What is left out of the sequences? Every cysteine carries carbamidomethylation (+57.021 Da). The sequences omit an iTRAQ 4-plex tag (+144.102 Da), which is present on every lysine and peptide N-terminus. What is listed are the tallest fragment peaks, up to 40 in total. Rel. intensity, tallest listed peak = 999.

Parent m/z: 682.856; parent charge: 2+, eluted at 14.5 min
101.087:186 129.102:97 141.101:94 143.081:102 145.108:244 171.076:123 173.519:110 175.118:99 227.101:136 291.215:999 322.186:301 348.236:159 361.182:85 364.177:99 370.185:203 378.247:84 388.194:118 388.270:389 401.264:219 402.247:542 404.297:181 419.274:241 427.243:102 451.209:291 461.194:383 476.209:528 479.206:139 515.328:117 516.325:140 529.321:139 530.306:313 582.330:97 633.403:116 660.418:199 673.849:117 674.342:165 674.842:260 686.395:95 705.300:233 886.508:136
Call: SCSPELQQK 99%
Explained intensity: 58%; Bond coverage: 4 of 8; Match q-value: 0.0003; Precursor neutral mass: 1363.697 Da; Residues whose order the peaks leave open: S1-S3, P4-E5, L6-Q7
Fragment assignments: 291.215 y1, 419.274 y2, 660.418 y4, 886.508 y6, 479.206 b3, 705.300 b5, 401.264 y2-18, 402.247 y2-17, 529.321 y3-18, 530.306 y3-17, 461.194 b3-18, 364.177 a2, 451.209 a3, 673.849 p-18^2, 674.342 p-17^2, 227.101 PE internal, 145.108 whole tag, 674.842 p-17^2 M+1

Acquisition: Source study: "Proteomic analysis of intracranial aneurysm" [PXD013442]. Material from Homo sapiens was analysed. Sample details: material: brain vessel tissue; groups in itraq mix: control and three intracranial aneurysm subgroups (pooled). Protease for the digest: trypsin. Instrument: LTQ Orbitrap; fragmentation: HCD.